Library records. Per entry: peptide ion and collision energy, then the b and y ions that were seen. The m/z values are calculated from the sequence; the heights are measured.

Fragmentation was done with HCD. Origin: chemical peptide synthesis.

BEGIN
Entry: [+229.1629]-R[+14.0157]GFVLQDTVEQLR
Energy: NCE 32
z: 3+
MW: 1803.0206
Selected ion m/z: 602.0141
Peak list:
1. (175.119 : 21.0) y1
2. (200.647 : 3.0) b1^2
3. (229.158 : 3.0) b2^2
4. (288.203 : 5.0) y2
5. (302.692 : 5.0) b3^2
6. (322.690 : 1.0) y5^2
7. (352.226 : 18.0) b4^2
8. (373.214 : 1.0) y6^2
9. (408.768 : 35.0) b5^2
10. (416.262 : 19.0) y3
11. (472.798 : 51.0) b6^2
12. (494.757 : 3.0) y8^2
13. (530.311 : 100.0) b7^2
14. (545.304 : 37.0) y4
15. (551.299 : 1.0) y9^2
16. (580.835 : 35.0) b8^2
17. (604.377 : 2.0) b3
18. (630.369 : 17.0) b9^2
19. (644.373 : 24.0) y5
20. (694.890 : 18.0) b10^2
21. (703.445 : 12.0) b4
22. (745.420 : 36.0) y6
23. (758.920 : 11.0) b11^2
24. (815.462 : 4.0) b12^2
25. (816.529 : 10.0) b5
26. (860.447 : 37.0) y7
27. (944.588 : 2.0) b6
28. (988.506 : 17.0) y8
29. (1059.615 : 3.0) b7
30. (1101.590 : 5.0) y9
31. (1160.662 : 1.0) b8
END

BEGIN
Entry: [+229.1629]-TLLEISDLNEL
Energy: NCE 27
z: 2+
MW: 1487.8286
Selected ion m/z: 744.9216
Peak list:
1. (132.102 : 3.3) y1
2. (261.145 : 7.6) y2
3. (331.218 : 2.2) b1
4. (375.187 : 19.6) y3
5. (444.302 : 7.6) b2
6. (488.271 : 3.3) y4
7. (557.386 : 18.5) b3
8. (603.298 : 2.2) y5
9. (686.429 : 79.4) b4
10. (690.330 : 1.1) y6
11. (799.513 : 76.1) b5
12. (886.545 : 33.7) b6
13. (1001.572 : 100.0) b7
14. (1114.656 : 53.3) b8
15. (1228.699 : 23.9) b9
16. (1357.741 : 2.2) b10
END

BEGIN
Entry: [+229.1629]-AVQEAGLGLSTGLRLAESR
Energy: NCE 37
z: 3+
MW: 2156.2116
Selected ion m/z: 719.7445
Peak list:
1. (175.119 : 64.0) y1
2. (262.151 : 100.0) y2
3. (301.207 : 63.0) b1
4. (391.194 : 6.0) y3
5. (400.276 : 41.0) b2
6. (451.264 : 4.0) y8^2
7. (462.231 : 13.0) y4
8. (501.788 : 5.0) y9^2
9. (528.334 : 35.0) b3
10. (545.304 : 3.0) y10^2
11. (575.315 : 18.0) y5
12. (657.377 : 49.0) b4
13. (715.410 : 10.0) y14^2
14. (728.414 : 25.0) b5
15. (750.928 : 21.0) y15^2
16. (785.435 : 80.0) b6
17. (791.959 : 4.0) b14^2
18. (815.450 : 8.0) y16^2
19. (879.479 : 16.0) y17^2
20. (898.520 : 17.0) b7
21. (929.013 : 16.0) y18^2
22. (948.541 : 18.0) b17^2
23. (955.541 : 39.0) b8
24. (992.057 : 14.0) b18^2
25. (1002.569 : 11.0) y9
26. (1068.625 : 6.0) b9
END